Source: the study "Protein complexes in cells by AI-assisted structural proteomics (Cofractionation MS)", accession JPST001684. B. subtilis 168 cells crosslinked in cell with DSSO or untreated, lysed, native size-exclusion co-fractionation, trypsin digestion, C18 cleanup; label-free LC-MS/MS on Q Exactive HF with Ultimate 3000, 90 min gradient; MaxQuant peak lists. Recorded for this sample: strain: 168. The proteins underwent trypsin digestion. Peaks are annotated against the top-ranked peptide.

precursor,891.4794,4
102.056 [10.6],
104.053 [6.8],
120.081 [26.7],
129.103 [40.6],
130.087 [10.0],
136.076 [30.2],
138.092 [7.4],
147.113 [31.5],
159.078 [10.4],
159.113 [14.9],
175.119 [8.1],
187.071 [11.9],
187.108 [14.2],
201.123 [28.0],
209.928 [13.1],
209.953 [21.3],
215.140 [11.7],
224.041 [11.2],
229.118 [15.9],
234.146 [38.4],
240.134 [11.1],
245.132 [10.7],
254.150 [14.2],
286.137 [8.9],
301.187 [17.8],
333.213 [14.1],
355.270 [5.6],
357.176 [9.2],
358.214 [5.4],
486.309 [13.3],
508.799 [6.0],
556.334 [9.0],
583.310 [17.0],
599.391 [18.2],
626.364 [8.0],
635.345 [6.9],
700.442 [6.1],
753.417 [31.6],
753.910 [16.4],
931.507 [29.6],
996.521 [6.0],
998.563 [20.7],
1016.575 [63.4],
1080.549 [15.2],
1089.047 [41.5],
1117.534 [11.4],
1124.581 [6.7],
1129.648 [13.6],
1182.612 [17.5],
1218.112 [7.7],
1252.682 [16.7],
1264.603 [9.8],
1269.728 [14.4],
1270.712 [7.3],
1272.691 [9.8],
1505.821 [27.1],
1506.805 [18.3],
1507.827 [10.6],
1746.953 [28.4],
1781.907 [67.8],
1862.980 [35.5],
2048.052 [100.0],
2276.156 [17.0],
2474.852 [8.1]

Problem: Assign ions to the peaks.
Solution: {"y20": 2048.05, "b10": 1016.58, "y21^2": 1089.05, "y1-H2O": 129.10, "y2": 234.15, "y14^2": 753.42, "y1": 147.11, "imm Y": 136.08, "y18^2": 931.51, "y17": 1746.95, "internal LS": 201.12, "y14": 1505.82, "b10-H2O": 998.56, "b5": 599.39, "y5": 583.31, "y22": 2276.16, "y11": 1252.68, "internal VE": 229.12, "y21-NH3^2": 1080.55, "internal SV-CO": 159.11, "b13-H2O": 1269.73, "internal SV": 187.11, "internal PGV": 254.15, "y3": 333.21, "b11": 1129.65, "b4": 486.31, "internal EG": 187.07, "internal LT": 215.14, "internal LM": 245.13, "imm E": 102.06, "internal TG": 159.08, "y1-NH3": 130.09, "internal N(deam)GLA": 357.18, "b11-H2O^2": 556.33, "b13-NH3": 1270.71, "imm M": 104.05, "y10": 1124.58, "b6": 700.44, "b10^2": 508.80, "b3": 355.27, "internal LLM": 358.21}

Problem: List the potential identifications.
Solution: KLLMLTTGGTIASVEGEN(deam)GLAPGVKADELLSYVSK
Confidence in the match: highly likely

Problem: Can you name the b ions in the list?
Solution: b3, b4, b5, b6, b10 and b11.

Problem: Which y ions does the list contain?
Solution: y1, y2, y3, y5, y10, y11, y14, y17, y18, y20, y21 and y22.

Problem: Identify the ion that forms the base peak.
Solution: The signal at m/z 2048.052 is annotated y20: the last 20 residues (GENGLAPGVKADELLSYVSK), charge 1+.

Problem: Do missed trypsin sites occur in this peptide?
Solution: The sequence shows 2: after K1 and K25.